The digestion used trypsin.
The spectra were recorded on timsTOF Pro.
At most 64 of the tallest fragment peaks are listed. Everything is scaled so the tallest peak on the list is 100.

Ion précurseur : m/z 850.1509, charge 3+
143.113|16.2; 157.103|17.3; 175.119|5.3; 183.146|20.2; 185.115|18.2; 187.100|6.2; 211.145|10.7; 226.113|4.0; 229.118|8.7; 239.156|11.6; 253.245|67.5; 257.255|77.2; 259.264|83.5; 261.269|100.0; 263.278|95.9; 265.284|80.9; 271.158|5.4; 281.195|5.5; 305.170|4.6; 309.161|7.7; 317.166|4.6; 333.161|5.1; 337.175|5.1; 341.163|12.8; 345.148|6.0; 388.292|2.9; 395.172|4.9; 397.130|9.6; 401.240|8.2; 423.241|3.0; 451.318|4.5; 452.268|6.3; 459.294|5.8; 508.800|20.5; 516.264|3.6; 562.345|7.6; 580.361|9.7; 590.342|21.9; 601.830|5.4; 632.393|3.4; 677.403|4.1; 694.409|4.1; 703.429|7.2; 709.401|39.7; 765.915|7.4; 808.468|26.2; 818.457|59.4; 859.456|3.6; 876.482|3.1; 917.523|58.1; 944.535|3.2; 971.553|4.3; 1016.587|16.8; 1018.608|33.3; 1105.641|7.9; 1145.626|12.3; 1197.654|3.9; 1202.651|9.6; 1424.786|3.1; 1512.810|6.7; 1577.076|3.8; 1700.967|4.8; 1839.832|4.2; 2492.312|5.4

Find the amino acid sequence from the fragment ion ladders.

The precursor at m/z 850.1509, charge 3+, has a neutral mass of 2547.431 Da.

y ions: C-terminus first, starting mass water plus a proton (19.018):
y1 451.318: +432.300 = K(+304.21)
y2 580.361: +129.043 = E
y3 709.401: +129.040 = E
y4 808.468: +99.067 = V
y6 1018.608: +210.140 = possibly L/I + P (order not shown)
y7 1105.641: +87.033 = S
Difference between MH+ and the last y ion: 1442.80 = an unassigned stretch

b series, N-terminal residue first, counted from a proton (1.007):
b? 590.342: +589.335 = possibly E + R, after taking off the terminal +304.21 (order not shown)
b? 703.429: +113.087 = L/I
b? 818.457: +115.028 = D
b? 917.523: +99.066 = V
b? 1016.587: +99.064 = V
b? 1145.626: +129.039 = E
b? 1202.651: +57.025 = G

Joining the ladders at b 1202.651 and y 1105.641: 241.15 = possibly L/I + Q (order not shown)

So far the sequence reads [589.335]LDVVEG[241.15]S[210.140]VEEK(tmtpro), with masses in place of the unread parts. Leu and Ile weigh the same, so both are written L.

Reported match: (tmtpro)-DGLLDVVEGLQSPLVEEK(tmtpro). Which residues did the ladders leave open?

589.335 = (tmtpro)-DGL (calculated 589.340)
241.15 = LQ (calculated 241.143)
210.140 = PL (calculated 210.137)
Whole peptide: calculated 2547.429 Da, measured 2547.431.

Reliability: 99%
Peaks accounted for: 451.32 = y1; 580.36 = y2; 709.40 = y3; 808.47 = y4; 1018.61 = y6; 1105.64 = y7; 590.34 = b3; 703.43 = b4; 818.46 = b5; 917.52 = b6; 1016.59 = b7; 1145.63 = b8; 1202.65 = b9; 1512.81 = b12-18; 562.35 = a3